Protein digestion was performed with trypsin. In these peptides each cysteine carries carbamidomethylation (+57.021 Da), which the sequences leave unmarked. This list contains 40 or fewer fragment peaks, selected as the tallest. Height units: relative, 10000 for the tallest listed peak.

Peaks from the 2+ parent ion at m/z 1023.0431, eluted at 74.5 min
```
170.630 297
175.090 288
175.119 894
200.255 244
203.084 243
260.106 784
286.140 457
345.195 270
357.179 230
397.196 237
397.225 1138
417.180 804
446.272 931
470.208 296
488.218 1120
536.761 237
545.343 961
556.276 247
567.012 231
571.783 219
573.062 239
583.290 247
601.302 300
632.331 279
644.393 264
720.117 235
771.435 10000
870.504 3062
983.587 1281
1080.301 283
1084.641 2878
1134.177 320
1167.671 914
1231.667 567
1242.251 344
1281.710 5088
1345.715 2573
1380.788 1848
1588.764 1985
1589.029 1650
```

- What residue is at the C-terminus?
  R (arginine).

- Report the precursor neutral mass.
  Taking the proton mass 1.00728 off the m/z and then multiplying by 2 gives 2044.072 Da.

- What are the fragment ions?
  y1+ +R = 175.12 | y4+ +SLA = 446.27 | y5+ +V = 545.34 | y7+ +PE = 771.44 | y8+ +V = 870.50 | y9+ +L = 983.59 | y10+ +T = 1084.64 | y11+ +M[Oxidation] = 1231.67 | y12+ +N = 1345.72 | b2+ +AM = 203.08 | b3+ +G = 260.11 | b5+ +LD = 488.22 | b6+ +I = 601.30 | y11-CH4SO+ = 1167.67 | y12-CH4SO+ = 1281.71 | y13-CH4SO+ = 1380.79 | b5-H2O+ = 470.21 | b6-H2O+ = 583.29 | a2+ = 175.09 | internal GLD = 286.14 | internal MGLD = 417.18

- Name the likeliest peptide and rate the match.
  AMGLDIVNM[Oxidation]TLVPEVSLAR
Match confidence: high
Close rivals: none in contention

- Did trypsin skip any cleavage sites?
  It has none.

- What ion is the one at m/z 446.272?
  The annotation at m/z 446.272 is y4+, which stands for the last 4 residues (SLAR), charge 1+.

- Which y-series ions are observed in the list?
  y1, y4, y5, y7, y8, y9, y10, y11 and y12.

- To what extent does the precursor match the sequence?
  That is an error of +1.0 ppm, since the calculated m/z is 1023.0421.